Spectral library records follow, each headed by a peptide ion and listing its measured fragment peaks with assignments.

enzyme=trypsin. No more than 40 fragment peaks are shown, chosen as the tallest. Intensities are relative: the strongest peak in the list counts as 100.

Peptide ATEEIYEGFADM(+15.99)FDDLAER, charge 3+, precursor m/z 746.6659
86.094 16 immonium L/I
120.072 34
136.071 39
155.077 16
173.088 22
175.115 16
177.093 16
182.044 16
229.110 16
241.069 16
259.086 34
265.107 16
269.117 16
284.123 27 b3-H2O
293.103 22
302.133 34 b3
304.155 16
326.165 22
334.112 22
350.133 50
354.168 22
360.138 22
375.204 39 y3
387.149 22
431.169 34 b4
469.202 22
488.290 39 y4
544.265 27 b5
603.312 55 y5
707.332 22 b6
718.340 83 y6
865.408 100 y7
893.400 22 b8
948.455 27
1012.433 22 y8
1012.478 27
1063.479 45 y9-CH4SO
1127.485 55 y9
1134.517 34 y10-CH4SO
1198.534 22 y10
Confidence: 0.99

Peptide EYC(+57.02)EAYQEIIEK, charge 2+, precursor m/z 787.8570
84.046 33
102.052 33
133.039 33
133.057 33
136.072 67
187.057 33
199.066 67
241.090 33
247.104 67
258.144 67 y2-H2O
265.127 67
275.098 33 b2-H2O
276.176 33
290.068 33
290.080 33
292.126 67
324.122 33
343.122 33
371.184 33
389.239 33 y3
408.154 33
420.188 33
435.132 33 b3-H2O
453.145 100 b3
460.162 33
473.195 67
524.197 33
531.189 33
564.169 33 b4-H2O
586.337 33
599.299 33
603.243 33
635.237 67
641.801 67 y10++
759.410 67 y6
759.441 67
922.492 67 y7
993.530 67 y8
1122.564 67 y9
1282.594 67 y10
Confidence: 0.99